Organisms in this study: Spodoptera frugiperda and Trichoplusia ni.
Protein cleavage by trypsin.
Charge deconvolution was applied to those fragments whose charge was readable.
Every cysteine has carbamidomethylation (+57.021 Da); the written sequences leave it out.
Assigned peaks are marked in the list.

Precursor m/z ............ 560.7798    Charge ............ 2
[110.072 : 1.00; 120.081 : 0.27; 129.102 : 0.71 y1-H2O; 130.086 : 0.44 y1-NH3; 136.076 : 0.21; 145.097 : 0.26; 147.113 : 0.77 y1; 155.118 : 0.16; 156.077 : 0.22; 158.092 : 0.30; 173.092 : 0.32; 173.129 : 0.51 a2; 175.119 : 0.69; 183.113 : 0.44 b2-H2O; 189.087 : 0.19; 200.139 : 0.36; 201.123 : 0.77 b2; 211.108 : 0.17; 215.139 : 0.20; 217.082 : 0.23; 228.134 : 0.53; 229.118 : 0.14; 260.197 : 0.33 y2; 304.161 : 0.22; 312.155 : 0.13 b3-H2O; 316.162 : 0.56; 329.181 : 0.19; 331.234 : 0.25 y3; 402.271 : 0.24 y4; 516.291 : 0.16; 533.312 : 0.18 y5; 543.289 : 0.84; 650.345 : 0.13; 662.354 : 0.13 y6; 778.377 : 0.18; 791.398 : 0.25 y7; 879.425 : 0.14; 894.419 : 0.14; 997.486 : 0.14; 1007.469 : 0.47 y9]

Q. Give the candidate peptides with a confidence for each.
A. LSEEEMAAIK
Est. probability: 99%
Other contenders: -

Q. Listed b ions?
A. b2.

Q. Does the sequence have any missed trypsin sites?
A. Missed sites: 0.

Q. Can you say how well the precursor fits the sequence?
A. We calculate m/z 560.7814, so the error is -2.8 ppm.